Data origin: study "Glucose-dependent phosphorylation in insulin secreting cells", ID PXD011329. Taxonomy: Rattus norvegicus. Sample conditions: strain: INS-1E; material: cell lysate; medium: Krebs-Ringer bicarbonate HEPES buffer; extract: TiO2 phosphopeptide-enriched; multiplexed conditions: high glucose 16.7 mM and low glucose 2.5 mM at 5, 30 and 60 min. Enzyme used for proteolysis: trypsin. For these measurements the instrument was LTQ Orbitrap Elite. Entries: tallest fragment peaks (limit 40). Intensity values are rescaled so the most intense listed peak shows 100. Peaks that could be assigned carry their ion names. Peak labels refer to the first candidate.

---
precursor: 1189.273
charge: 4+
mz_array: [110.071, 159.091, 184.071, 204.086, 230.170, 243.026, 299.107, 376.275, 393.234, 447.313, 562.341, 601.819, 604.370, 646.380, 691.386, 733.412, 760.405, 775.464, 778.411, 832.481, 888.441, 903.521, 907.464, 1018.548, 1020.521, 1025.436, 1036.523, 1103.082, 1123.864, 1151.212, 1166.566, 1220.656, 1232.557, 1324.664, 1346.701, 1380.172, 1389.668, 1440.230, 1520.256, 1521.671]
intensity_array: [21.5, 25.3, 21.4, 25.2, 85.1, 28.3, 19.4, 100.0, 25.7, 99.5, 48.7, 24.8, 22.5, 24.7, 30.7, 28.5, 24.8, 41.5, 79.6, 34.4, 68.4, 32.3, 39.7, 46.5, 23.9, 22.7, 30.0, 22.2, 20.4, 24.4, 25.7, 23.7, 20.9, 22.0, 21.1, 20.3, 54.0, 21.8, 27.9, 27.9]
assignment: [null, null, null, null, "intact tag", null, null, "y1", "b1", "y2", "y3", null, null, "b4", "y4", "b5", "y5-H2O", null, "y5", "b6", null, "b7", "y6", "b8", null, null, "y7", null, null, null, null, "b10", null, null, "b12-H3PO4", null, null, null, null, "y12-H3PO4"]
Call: (tmt)-YGPVSVADTTGS(ph)GAADAK(tmt)DDDDIDLFGS(ph)DDEEESEDAK(tmt)
Match confidence: very low, 30%
Next best: (tmt)-YGPVSVADTT(ph)GSGAADAK(tmt)DDDDIDLFGS(ph)DDEEESEDAK(tmt), very low, 25%; (tmt)-YGPVSVADT(ph)TGSGAADAK(tmt)DDDDIDLFGS(ph)DDEEESEDAK(tmt), very low, 15%; (tmt)-YGPVSVADTT(ph)GS(ph)GAADAK(tmt)DDDDIDLFGSDDEEESEDAK(tmt), very low, 10%
Precursor neutral mass: 4753.063 Da